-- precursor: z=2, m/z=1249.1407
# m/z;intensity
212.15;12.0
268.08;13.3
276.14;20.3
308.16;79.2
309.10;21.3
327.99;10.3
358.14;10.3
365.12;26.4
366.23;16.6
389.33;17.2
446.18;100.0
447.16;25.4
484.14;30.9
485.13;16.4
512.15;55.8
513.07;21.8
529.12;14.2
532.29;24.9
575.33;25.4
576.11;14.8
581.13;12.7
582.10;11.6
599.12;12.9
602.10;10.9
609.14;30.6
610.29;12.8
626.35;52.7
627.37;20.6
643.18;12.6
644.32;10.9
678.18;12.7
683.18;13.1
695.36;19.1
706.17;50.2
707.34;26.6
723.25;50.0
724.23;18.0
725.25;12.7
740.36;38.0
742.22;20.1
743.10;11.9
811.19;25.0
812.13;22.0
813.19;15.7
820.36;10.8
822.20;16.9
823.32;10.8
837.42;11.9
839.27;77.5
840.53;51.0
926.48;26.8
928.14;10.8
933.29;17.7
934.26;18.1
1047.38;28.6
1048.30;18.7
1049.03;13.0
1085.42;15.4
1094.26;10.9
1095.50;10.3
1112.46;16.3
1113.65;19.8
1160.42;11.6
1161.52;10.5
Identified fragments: 276.14: y2, 308.16: b3, 365.12: b4, 389.33: y3, 446.18: y4, 447.16: y4 isotope, 484.14: a5, 512.15: b5, 513.07: b5 isotope, 575.33: y5, 609.14: b6-NH3, 610.29: b6-NH3 isotope, 626.35: b6, 627.37: b6 isotope, 706.17: y6, 707.34: y6 isotope, 723.25: b7-NH3, 724.23: b7-NH3 isotope, 740.36: b7, 839.27: b8, 926.48: b9, 933.29: y8, 1047.38: y9, 1048.30: y9 isotope, 1112.46: b10, 1160.42: y10, 1161.52: y10 isotope
Suggested sequence: PPIGFNNVSWQPLNNIMEGLTR
How sure: firm
Molecular formula: C112H173N31O32S; Theoretical neutral mass: 2496.2584 Da; Precursor error: +3.4 ppm; Intensity explained: 61%; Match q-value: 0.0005; Observed mass: 2496.267 Da; Specificity: one end was not made by the enzyme

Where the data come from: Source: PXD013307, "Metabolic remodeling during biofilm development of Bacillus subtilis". Derived from Bacillus subtilis subsp. subtilis NCIB 3610 = ATCC 6051 = DSM 10. Cell pellets lysed in 6 M guanidine HCl with heating, methanol precipitation, reduction/alkylation (TCEP/CAA) in urea, overnight trypsin digestion, Strata-X desalting; peptides analysed by nanoLC-MS/MS on Orbitrap instruments. The sample: strain: NCIB 3610; material: pellicle biofilm cells; time: 32 h. The peptides come from proteins digested with trypsin. Method used for fragmentation: HCD. The fragment scans are low resolution (about ±0.5 m/z).